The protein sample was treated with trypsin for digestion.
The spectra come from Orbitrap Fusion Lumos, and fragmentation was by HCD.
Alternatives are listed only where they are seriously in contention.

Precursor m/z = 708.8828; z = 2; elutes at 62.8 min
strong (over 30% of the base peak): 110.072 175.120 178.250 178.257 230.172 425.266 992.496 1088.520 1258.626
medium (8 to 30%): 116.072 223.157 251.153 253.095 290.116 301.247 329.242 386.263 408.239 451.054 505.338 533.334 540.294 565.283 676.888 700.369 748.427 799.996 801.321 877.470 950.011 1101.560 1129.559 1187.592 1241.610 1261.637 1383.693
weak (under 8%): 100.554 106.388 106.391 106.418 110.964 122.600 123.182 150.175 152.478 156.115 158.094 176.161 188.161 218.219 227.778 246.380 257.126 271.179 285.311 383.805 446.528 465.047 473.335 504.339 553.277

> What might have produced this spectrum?
[TMT6plex]-VGFSQEDHIR (prob. 99%)

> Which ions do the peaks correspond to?
y1 (175.120) | y3 (425.266) | y4 (540.294) | y9 (1088.520) | b1 (329.242) | b2 (386.263) | b3 (533.334) | b5 (748.427) | b6 (877.470) | b7 (992.496) | b8 (1129.559) | b8^2 (565.283) | y1-NH3 (158.094) | y2-NH3 (271.179) | y3-NH3 (408.239) | a1 (301.247) | a3 (505.338) | a8 (1101.560) | prec-NH3^2 (700.369) | int(HI-CO) (223.157) | int(HI) (251.153) | int(DH) (253.095) | imm. H (110.072) | intact tag (230.172)